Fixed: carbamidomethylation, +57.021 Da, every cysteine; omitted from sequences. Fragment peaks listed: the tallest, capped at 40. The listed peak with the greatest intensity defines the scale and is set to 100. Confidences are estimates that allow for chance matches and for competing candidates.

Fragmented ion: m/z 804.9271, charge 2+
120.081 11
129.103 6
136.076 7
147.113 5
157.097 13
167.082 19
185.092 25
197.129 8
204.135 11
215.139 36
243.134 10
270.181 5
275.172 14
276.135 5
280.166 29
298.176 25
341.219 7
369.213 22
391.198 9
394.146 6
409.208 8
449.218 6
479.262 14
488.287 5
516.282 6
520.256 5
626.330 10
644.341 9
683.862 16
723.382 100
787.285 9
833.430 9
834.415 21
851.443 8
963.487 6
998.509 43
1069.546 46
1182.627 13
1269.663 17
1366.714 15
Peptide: unassigned
Measured neutral mass: 1607.840 Da

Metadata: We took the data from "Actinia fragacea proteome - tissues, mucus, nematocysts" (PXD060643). Sample source (organism): Actinia fragacea. The sample: extract: SDT buffer protein extract, trypsin digest. Protein cleavage by trypsin. Fragmentation by HCD; spectra measured on Q Exactive HF.